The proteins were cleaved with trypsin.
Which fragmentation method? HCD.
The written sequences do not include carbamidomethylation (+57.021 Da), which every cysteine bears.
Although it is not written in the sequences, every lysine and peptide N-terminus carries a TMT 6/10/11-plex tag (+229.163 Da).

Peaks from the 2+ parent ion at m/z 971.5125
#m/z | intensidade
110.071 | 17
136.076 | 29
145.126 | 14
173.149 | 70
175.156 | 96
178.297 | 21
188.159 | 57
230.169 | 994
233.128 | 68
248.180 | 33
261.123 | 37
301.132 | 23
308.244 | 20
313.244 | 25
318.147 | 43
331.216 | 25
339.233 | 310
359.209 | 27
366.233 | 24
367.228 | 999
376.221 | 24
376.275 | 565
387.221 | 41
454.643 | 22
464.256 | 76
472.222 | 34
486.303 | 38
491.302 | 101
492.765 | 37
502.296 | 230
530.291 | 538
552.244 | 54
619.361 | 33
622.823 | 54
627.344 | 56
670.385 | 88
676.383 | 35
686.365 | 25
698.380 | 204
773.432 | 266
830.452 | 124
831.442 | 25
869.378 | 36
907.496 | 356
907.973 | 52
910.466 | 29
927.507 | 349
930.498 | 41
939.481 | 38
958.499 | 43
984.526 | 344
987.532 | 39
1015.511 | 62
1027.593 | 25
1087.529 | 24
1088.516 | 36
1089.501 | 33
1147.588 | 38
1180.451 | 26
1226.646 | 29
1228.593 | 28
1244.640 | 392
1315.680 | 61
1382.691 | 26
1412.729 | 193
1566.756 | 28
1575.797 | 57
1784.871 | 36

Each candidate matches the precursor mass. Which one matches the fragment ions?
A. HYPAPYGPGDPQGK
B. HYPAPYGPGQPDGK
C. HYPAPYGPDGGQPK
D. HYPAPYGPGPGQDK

Result: D, HYPAPYGPGPGQDK. b and y ions matched in the spectrum: 20 for A, 20 for B, 19 for C and 23 for D.

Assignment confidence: firm, 99%
Explained peaks: {"imm H": 110.07, "imm Y": 136.08, "tag ion": 230.17, "internal YP-CO": 233.13, "internal YP": 261.12, "internal PYG": 318.15, "a1+": 339.23, "b1+": 367.23, "y1+": 376.28, "y7++": 464.26, "y2+": 491.30, "y8++": 492.77, "a2+": 502.30, "b2+": 530.29, "y3+": 619.36, "y10++": 622.82, "b3+": 627.34, "a4+": 670.39, "y4+": 676.38, "b4+": 698.38, "y5+": 773.43, "y6+": 830.45, "y7+": 927.51, "a6+": 930.50, "b6+": 958.50, "y8+": 984.53, "b7+": 1015.51, "y9+": 1147.59, "y10-H2O+": 1226.65, "y10+": 1244.64, "y11+": 1315.68, "y12+": 1412.73, "b13+": 1566.76, "y13+": 1575.80}